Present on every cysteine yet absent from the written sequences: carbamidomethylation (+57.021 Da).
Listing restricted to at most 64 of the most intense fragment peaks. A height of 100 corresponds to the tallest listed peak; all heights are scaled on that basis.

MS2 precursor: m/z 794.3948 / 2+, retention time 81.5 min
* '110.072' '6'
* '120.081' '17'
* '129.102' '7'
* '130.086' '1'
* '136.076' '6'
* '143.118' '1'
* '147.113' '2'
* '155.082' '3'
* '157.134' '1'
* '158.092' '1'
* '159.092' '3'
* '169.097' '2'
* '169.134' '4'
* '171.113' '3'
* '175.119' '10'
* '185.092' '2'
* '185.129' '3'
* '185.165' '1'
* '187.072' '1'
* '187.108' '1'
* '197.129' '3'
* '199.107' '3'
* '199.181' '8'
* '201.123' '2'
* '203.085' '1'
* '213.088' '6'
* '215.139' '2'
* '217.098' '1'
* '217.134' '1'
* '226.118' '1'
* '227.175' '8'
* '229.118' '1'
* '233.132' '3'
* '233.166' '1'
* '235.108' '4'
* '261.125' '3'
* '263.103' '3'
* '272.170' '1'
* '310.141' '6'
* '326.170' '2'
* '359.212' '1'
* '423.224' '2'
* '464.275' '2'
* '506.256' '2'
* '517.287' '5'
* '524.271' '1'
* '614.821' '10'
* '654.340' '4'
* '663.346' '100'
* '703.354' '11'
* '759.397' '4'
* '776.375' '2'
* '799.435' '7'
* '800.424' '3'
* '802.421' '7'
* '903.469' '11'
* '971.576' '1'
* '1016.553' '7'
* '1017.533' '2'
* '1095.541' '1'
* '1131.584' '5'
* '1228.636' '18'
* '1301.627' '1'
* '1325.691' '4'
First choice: FDPPDLTVGEWGVR
Match confidence: very high
Alternatives: none
Formula: C73H106N18O22
Share of listed intensity explained: 71%
Bonds covered: 9 of 13
Protein match: Stringent starvation protein B (MXAN_2058, Q1DAN6)
Fragment ions:
120.081 → imm. F
158.092 → y1-NH3
159.092 → imm. W
175.119 → y1
185.092 → DP-CO internal
187.072 → GE internal
197.129 → LT-H2O internal
201.123 → TV internal
213.088 → DP internal
215.139 → LT internal
229.118 → DL internal
235.108 → a2
263.103 → b2
310.141 → DPP internal
326.170 → PDL internal
423.224 → PPDL internal
517.287 → y4
524.271 → PPDLT internal
614.821 → y11++
654.340 → y12-H2O++
663.346 → y12++
703.354 → y6
802.421 → y7
903.469 → y8
1016.553 → y9
1131.584 → y10
1228.636 → y11
1325.691 → y12

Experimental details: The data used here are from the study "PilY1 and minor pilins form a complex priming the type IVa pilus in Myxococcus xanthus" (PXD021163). Organism: Myxococcus xanthus DK 1622. Sample details: strain: DK1622 derivative. Proteins were cut into peptides with trypsin. The mass spectrometer was Q Exactive.